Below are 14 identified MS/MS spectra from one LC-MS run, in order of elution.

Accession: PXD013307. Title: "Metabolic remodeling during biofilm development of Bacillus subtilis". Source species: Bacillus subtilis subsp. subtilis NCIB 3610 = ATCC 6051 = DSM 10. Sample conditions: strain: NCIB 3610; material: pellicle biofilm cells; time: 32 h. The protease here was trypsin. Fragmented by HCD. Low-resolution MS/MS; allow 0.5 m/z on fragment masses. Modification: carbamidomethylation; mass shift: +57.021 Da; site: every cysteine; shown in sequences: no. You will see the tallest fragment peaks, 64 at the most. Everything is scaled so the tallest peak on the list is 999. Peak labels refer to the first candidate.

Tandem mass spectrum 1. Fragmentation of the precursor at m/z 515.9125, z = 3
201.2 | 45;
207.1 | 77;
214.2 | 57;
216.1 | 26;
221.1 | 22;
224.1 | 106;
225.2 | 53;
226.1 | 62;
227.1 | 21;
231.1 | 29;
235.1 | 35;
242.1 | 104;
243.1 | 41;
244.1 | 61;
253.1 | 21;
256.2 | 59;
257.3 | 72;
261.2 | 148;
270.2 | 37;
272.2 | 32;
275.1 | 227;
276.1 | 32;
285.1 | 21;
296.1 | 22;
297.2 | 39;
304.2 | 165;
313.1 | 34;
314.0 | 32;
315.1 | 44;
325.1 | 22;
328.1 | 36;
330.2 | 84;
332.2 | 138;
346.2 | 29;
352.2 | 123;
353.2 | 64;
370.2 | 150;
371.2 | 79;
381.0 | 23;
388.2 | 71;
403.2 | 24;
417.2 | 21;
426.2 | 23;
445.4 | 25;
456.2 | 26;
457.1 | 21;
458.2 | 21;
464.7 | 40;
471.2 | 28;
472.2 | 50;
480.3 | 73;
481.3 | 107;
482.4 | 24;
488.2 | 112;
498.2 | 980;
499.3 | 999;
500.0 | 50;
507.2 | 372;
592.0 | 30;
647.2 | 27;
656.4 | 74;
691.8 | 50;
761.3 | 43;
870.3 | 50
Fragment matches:
499.3	y8++
207.1	a2
870.3	y7
235.1	b2
346.2	b3-H2O
417.2	b4-H2O
Likeliest peptide: YAEAIQHEEQAEK
Reliability: high, 90%
Close rivals: none found
PTMs: none | Calculated monoisotopic mass: 1544.7107 Da | Bond coverage: 3 of 12

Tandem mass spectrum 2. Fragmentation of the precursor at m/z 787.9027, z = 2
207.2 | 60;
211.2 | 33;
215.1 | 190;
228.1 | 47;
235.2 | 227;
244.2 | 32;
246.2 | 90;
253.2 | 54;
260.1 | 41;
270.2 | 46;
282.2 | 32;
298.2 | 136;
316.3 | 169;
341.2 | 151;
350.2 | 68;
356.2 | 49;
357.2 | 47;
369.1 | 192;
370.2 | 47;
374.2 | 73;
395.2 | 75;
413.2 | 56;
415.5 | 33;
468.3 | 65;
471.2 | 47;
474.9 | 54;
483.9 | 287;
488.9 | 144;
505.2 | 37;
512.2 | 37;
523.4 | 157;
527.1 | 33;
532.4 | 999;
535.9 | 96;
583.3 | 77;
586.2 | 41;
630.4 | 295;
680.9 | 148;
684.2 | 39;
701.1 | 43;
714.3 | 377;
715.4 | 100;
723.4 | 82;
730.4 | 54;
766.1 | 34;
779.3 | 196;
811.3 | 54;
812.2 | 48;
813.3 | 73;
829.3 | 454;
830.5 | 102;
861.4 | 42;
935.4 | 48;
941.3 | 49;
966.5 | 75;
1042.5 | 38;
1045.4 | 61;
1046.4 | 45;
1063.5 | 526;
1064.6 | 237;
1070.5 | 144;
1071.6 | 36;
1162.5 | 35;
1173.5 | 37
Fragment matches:
1070.5	b9
535.9	b9++
246.2	y2
583.3	b5
374.2	y3
813.3	b7
941.3	b8
684.2	b6
1042.5	a9
1173.5	a10
505.2	y4
1071.6	b9 iso1
211.2	b2-NH3
Likeliest peptide: ARQQVTEQEMQVK
Reliability: high, 90%
Close rivals: none found
PTMs: none | Calculated monoisotopic mass: 1573.7882 Da | Bond coverage: 7 of 12

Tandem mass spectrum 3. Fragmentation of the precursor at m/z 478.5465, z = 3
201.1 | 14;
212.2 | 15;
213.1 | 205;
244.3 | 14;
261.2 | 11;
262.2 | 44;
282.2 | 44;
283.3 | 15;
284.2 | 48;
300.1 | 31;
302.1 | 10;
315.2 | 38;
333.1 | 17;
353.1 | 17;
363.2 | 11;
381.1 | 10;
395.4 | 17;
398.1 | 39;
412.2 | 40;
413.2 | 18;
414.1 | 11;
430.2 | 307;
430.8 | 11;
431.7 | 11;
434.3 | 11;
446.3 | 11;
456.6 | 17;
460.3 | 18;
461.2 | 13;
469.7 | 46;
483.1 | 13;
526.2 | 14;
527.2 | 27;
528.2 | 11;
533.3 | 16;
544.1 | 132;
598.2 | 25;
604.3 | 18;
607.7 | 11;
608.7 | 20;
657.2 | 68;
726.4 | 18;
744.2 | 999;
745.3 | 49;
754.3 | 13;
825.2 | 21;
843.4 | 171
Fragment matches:
262.2	y2
398.1	y7++
Likeliest peptide: GYASPYMVTDSDK
Reliability: high, 90%
Close rivals: none found
PTMs: none | Calculated monoisotopic mass: 1432.6180 Da | Bond coverage: 2 of 12

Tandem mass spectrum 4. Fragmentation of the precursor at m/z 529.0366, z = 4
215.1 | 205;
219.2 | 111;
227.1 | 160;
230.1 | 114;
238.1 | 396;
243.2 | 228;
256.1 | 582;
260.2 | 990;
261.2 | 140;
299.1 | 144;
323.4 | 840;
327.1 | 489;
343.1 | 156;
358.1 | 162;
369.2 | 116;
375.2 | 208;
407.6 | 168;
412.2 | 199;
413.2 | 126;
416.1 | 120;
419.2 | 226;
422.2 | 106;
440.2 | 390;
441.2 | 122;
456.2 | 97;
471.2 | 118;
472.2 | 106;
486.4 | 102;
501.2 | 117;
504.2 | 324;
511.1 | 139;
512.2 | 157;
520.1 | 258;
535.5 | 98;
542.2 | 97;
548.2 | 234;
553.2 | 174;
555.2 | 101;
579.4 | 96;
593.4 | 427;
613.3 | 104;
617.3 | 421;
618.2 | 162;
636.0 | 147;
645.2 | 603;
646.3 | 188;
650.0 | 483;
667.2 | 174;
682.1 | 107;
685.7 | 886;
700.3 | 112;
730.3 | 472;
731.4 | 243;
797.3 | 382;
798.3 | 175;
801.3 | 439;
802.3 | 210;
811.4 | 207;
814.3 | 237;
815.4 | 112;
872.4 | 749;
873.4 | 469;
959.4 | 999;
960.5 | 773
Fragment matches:
685.7	b13++
323.4	y5++
645.2	y5
650.0	b12++
593.4	b11++
617.3	y11++
548.2	y4
419.2	y3
219.2	b4++
Likeliest peptide: VSIHINDTHPALAVPELMR
Reliability: high, 90%
Close rivals: none found
PTMs: none | Calculated monoisotopic mass: 2112.1150 Da | Bond coverage: 8 of 18

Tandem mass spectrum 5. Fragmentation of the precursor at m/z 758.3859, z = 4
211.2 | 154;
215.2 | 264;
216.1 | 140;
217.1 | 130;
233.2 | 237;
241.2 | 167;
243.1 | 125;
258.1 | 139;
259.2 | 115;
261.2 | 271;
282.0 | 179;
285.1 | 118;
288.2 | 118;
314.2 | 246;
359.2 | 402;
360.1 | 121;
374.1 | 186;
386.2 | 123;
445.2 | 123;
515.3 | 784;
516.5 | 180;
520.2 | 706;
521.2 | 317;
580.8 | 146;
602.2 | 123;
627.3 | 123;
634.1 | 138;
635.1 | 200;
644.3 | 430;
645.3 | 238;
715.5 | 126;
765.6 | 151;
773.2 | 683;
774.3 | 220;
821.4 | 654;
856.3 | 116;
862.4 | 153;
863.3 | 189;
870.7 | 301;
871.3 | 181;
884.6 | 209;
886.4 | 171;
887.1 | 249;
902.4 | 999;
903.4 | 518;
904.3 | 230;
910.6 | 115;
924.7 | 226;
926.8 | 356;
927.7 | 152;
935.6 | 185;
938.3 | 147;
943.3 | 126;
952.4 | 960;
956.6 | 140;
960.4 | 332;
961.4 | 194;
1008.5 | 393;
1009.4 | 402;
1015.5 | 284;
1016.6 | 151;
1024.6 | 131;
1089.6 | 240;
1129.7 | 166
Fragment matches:
902.4	y8
952.4	b17++
515.3	y5
773.2	y7
903.4	y8 iso1
644.3	y6
359.2	y3
1008.5	b18++
960.4	y17++
1015.5	y9
261.2	b2
645.3	y6 iso1
774.3	y7 iso1
374.1	b3
516.5	y5 iso1
1129.7	b20++
1016.6	y9 iso1
258.1	y5++
1024.6	y18++
243.1	b2-H2O
627.3	y6-NH3
445.2	b4
360.1	y3 iso1
288.2	y2
910.6	y16++
Likeliest peptide: YPLAADTNHEVSREYGVLIEEEGVALR
Reliability: very high, 99%
Close rivals: none found
PTMs: none | Calculated monoisotopic mass: 3029.5094 Da | Bond coverage: 14 of 26

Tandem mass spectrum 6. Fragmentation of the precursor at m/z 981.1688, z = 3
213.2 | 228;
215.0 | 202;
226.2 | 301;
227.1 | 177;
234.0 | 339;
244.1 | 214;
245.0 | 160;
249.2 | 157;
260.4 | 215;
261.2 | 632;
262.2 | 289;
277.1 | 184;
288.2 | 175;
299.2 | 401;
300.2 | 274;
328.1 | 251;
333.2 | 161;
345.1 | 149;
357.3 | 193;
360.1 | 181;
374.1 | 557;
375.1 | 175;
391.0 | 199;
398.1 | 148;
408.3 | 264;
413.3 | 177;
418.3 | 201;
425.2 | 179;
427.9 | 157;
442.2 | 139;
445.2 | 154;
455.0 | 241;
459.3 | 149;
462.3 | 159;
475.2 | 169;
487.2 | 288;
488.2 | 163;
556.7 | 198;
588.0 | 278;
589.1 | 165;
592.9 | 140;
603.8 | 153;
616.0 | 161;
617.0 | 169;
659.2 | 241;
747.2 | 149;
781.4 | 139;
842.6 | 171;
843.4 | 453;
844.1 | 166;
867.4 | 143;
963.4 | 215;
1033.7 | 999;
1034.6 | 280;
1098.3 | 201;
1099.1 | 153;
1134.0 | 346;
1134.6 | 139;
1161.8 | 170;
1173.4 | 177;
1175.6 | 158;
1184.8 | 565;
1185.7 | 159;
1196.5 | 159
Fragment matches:
1033.7	y18++
261.2	y2
374.1	y3
299.2	b3
1134.0	y20++
487.2	y4
659.2	y6
244.1	y2-NH3 or y4++
1098.3	y19++
1173.4	y11
375.1	y3 iso1
747.2	b7
Likeliest peptide: IANFETAEPLYYRAEPVGCTATILNK
Reliability: high, 90%
Close rivals: none found
PTMs: only the fixed ones | Calculated monoisotopic mass: 2940.4691 Da | Bond coverage: 9 of 25

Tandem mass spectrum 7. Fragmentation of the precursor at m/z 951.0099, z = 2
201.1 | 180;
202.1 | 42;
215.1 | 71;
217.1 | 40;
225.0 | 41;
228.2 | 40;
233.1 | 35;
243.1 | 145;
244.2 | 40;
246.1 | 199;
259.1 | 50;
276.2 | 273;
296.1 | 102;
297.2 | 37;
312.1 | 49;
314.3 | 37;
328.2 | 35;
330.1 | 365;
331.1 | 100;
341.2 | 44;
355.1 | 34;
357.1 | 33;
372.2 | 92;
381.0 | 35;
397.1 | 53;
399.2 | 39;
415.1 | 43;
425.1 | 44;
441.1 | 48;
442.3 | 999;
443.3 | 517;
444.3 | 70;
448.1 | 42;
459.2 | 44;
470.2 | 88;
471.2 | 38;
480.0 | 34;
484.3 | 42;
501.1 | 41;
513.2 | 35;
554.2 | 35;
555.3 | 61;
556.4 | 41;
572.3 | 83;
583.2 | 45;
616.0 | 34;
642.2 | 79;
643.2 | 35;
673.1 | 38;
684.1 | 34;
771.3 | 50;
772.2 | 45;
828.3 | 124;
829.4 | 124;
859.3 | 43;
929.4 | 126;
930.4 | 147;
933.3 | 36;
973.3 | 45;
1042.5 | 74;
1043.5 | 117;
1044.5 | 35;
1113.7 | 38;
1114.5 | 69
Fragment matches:
442.3	y4
330.1	b3
246.1	y2
201.1	b2
929.4	y9
828.3	y8
572.3	b5
642.2	y6
312.1	b3-H2O
859.3	b8
415.1	a4
228.2	y2-H2O
1113.7	y11
554.2	b5-H2O
328.2	y3-NH3
643.2	y6 iso1
Likeliest peptide: SLEIEESALTGESIPVVK
Reliability: very high, 99%
Close rivals: none found
PTMs: none | Calculated monoisotopic mass: 1900.0041 Da | Bond coverage: 10 of 17

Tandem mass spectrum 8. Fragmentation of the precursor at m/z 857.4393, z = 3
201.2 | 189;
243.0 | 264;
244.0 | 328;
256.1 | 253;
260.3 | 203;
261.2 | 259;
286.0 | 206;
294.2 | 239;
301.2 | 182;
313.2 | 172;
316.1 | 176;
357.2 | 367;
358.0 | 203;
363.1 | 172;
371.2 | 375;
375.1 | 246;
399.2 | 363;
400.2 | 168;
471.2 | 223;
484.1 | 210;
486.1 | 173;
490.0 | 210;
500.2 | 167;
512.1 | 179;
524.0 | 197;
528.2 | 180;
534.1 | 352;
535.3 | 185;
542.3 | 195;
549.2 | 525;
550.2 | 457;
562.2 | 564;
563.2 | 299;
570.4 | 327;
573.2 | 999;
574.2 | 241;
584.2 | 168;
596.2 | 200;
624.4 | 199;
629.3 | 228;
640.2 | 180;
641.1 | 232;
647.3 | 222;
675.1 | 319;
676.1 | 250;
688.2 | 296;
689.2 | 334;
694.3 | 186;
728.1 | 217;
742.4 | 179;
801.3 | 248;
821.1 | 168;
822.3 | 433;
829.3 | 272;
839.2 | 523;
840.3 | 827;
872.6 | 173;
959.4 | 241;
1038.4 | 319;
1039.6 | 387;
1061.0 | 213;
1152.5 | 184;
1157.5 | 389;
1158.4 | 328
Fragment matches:
573.2	y5
1157.5	y11
357.2	b4
1158.4	y11 iso1
688.2	y6
256.1	b3
801.3	y7
959.4	y9
574.2	y5 iso1
471.2	b5
1152.5	b11-NH3
363.1	y3
Likeliest peptide: ALATNPDILLM(ox)DEPTSALDPISTR
Reliability: high, 90%
Close rivals: none found
PTMs: oxidation on M11 | Calculated monoisotopic mass: 2569.2945 Da | Bond coverage: 9 of 23

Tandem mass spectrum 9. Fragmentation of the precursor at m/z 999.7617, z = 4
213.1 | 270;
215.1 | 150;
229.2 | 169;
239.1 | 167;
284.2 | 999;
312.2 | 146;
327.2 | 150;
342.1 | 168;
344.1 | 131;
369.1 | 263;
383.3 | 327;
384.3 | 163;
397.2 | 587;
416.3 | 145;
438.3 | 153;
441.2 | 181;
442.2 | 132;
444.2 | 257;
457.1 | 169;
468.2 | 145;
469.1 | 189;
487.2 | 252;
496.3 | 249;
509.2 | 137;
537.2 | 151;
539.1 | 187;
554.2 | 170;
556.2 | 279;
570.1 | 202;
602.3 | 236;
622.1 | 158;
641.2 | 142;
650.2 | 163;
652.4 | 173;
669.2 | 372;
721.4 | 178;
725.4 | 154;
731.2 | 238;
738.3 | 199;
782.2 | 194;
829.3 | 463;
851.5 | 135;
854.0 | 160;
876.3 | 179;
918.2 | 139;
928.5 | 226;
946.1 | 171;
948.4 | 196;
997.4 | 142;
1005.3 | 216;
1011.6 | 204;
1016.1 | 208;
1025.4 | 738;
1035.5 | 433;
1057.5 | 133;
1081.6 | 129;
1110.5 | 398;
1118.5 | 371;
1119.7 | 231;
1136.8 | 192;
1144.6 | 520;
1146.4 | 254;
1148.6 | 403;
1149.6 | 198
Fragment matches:
1025.4	y21++
1110.5	b22++ or y23++
444.2	y4
946.1	y19++ or y29+++
342.1	b3
215.1	a2
1081.6	y22++
Likeliest peptide: EIVEQFGDDQLDAFVAGIGTGGTITGAGEVLKEAYPSIK
Reliability: high, 90%
Close rivals: none found
PTMs: none | Calculated monoisotopic mass: 3995.0052 Da | Bond coverage: 4 of 38

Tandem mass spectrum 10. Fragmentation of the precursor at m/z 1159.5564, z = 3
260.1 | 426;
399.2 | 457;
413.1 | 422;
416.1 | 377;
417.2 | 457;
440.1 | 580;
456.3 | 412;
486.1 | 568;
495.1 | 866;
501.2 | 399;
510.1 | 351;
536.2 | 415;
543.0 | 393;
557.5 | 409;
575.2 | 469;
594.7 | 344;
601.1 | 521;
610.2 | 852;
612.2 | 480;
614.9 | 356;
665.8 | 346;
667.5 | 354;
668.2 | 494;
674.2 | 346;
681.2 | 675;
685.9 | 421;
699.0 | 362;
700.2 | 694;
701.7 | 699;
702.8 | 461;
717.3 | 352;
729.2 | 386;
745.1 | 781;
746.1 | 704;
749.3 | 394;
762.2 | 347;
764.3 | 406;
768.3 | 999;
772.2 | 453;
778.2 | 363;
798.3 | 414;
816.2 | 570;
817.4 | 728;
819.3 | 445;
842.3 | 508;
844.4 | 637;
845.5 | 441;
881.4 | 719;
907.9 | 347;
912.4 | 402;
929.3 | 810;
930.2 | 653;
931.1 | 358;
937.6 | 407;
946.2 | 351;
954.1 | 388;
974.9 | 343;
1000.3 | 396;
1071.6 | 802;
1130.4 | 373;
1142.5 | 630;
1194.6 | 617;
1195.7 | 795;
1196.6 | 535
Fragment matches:
768.3	y8
495.1	y5
610.2	y6
929.3	b10
1071.6	b12
881.4	y9
681.2	y7
1194.6	y12
816.2	b9
1000.3	b11
1130.4	y22++
674.2	b7
Likeliest peptide: VGSAEETAALAAFLASEEASYITGQQISADGGSM(ox)K
Reliability: high, 90%
Close rivals: none found
PTMs: oxidation on M34 | Calculated monoisotopic mass: 3475.6301 Da | Bond coverage: 12 of 34

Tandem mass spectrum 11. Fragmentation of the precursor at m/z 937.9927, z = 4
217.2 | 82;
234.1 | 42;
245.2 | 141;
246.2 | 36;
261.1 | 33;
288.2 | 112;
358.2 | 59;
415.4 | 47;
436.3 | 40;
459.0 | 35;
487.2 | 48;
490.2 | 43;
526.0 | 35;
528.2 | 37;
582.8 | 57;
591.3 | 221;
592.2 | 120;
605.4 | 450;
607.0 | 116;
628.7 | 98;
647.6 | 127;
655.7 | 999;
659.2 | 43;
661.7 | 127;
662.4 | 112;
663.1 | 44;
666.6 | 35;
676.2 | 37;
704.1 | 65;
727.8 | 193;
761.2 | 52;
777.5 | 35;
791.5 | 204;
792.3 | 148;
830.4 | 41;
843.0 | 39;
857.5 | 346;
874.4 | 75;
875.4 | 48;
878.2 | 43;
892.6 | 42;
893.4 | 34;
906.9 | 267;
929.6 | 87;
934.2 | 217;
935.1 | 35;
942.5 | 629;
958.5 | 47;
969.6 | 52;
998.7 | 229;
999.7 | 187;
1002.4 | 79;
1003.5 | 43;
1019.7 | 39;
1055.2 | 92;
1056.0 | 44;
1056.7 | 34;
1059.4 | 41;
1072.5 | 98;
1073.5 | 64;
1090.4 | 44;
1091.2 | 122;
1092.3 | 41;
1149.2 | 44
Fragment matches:
655.7	y11++
605.4	b11++
906.9	b16++
998.7	b18++
934.2	y16++
791.5	b14++
727.8	b20+++ or b13++
661.7	b12++
607.0	y10++
288.2	y2
1072.5	b10
628.7	b17+++
1055.2	b19++
1002.4	y8
874.4	y7
1073.5	b10 iso1
969.6	y17++
875.4	y7 iso1
958.5	b9
1003.5	y8 iso1
830.4	b8
Likeliest peptide: SGALRDMVQNHIMQMVALLAMEPPIKLNTEEIR
Reliability: very high, 99%
Close rivals: none found
PTMs: none | Calculated monoisotopic mass: 3747.9296 Da | Bond coverage: 15 of 32

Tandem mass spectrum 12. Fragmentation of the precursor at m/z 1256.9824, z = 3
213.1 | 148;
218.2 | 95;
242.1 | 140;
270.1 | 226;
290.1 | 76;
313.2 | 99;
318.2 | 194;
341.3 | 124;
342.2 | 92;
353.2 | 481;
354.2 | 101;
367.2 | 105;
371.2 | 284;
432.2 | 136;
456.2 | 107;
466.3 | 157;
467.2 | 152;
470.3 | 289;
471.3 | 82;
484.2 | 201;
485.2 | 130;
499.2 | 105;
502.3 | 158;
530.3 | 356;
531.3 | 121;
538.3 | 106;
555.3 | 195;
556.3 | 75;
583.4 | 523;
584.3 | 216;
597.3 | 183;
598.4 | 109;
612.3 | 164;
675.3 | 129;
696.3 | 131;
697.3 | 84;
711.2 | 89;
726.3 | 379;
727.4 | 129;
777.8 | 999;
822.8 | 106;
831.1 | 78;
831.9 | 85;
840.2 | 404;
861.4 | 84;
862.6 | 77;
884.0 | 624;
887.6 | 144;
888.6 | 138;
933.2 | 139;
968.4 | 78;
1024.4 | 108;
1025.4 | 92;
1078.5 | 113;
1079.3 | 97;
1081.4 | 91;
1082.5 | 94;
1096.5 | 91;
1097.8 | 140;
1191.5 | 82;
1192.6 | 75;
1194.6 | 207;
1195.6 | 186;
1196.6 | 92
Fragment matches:
777.8	y14++
583.4	b6
840.2	b16++
470.3	b5
584.3	b6 iso1
1194.6	b11
1195.6	b11 iso1
887.6	b17-H2O++
242.1	b3
933.2	y17++
432.2	y4
675.3	y7
341.3	b4
1024.4	y9
313.2	y3-H2O or a4
218.2	y2
1096.5	y20++
1081.4	b10
861.4	y8
471.3	b5 iso1
968.4	b9
Likeliest peptide: AGLVELPQCLLNPGDTILVPDPGYPDYWSGVTLAK
Reliability: high, 90%
Close rivals: none found
PTMs: only the fixed ones | Calculated monoisotopic mass: 3767.9121 Da | Bond coverage: 16 of 34

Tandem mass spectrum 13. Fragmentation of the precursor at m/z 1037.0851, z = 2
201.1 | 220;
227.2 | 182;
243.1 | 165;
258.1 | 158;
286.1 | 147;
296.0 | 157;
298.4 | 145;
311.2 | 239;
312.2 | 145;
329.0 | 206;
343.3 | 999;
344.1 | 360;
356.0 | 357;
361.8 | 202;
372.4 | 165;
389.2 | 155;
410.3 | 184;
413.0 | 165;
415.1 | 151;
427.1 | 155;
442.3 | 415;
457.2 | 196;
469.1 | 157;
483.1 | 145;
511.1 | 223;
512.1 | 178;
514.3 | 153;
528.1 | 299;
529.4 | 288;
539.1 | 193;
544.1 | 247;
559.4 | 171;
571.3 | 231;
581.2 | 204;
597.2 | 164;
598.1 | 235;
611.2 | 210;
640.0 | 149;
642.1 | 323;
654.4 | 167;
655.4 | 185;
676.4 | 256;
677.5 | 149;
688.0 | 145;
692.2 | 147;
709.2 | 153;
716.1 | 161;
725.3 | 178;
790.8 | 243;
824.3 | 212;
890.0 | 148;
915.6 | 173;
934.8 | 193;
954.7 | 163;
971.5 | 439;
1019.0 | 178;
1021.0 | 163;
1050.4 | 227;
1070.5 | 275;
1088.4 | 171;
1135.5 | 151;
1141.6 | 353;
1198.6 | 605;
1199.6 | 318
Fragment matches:
343.3	y3
1198.6	y12
971.5	y9
442.3	y4
1141.6	y11
1199.6	y12 iso1
529.4	y5
1070.5	y10
571.3	y11++
457.2	b4-H2O
243.1	b2-H2O
Likeliest peptide: LFTIAESLGAVESLISVPAR
Reliability: high, 90%
Close rivals: none found
PTMs: none | Calculated monoisotopic mass: 2072.1518 Da | Bond coverage: 7 of 19

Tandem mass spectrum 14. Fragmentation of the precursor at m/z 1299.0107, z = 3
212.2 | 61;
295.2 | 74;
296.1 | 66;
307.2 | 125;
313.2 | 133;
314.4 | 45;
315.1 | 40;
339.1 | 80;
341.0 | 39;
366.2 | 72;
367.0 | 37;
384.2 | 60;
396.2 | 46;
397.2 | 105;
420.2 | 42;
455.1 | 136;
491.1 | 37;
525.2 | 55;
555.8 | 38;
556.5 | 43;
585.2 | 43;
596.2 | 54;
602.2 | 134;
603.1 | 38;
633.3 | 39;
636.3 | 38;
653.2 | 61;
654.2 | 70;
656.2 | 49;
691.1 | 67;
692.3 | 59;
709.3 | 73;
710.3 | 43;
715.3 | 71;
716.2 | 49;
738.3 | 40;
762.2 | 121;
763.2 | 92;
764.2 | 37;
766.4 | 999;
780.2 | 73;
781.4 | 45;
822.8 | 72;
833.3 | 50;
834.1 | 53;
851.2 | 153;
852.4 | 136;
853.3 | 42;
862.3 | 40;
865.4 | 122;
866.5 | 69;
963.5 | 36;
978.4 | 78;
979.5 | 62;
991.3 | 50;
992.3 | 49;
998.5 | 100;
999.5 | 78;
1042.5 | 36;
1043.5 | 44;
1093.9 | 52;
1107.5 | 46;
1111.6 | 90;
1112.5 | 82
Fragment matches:
766.4	y14++
851.2	b9
307.2	y2
762.2	y7 or b8-H2O
397.2	b4
998.5	b10
1111.6	b11
999.5	b10 iso1
709.3	b7
780.2	b8
781.4	b8 iso1
710.3	b7 iso1
420.2	y3
633.3	y6
491.1	y4
Likeliest peptide: (pyro)-QAITPNTAAFLFEPIQGEAGIVIPPEGFLQEAAAICK
Reliability: high, 90%
Close rivals: none found
PTMs: cyclisation to pyroglutamate on the N-terminus | Calculated monoisotopic mass: 3893.9914 Da | Bond coverage: 11 of 36